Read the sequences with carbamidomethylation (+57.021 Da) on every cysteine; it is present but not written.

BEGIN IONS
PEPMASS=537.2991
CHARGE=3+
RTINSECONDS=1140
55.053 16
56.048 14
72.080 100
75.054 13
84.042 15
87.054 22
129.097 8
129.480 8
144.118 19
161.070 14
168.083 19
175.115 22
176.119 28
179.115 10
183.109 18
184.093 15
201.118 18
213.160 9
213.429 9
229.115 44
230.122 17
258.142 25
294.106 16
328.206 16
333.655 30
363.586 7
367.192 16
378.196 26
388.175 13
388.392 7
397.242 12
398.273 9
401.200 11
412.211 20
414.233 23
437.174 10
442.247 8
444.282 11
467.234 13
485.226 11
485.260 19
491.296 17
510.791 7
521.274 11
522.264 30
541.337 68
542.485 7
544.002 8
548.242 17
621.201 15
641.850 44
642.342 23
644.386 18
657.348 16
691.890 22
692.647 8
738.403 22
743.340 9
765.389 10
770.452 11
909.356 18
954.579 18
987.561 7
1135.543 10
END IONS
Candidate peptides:
1) DLVEQAGKLDPVIGR (prob. 90%)
Modifications: none
Monoisotopic mass: 1608.8835 Da
Precursor error: -5.0 ppm
Bond coverage: 5 of 14
Observed mass: 1608.875 Da
Residues the ladder does not order: D1-L2, E4-D10, V12-G14
Interpreted peaks: 72.080 -> immonium V | 541.337 -> y5 | 229.115 -> b2 | 641.850 -> y12++ | 642.342 -> y12++ M+1 | 414.233 -> GKLD internal | 175.115 -> y1 | 412.211 -> b8-H2O++ | 201.118 -> a2 | 230.122 -> b2 M+1 | 84.042 -> immonium E-H2O | 444.282 -> y4

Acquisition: Conditions of this sample: organism: Sesbania bispinosa; material: seed; extract: Tris-HCl buffer extract, ammonium sulfate precipitated, SDS-PAGE in-gel tryptic digest. For digestion, trypsin was used. Source instrument: 6540 Q-TOF LC/MS.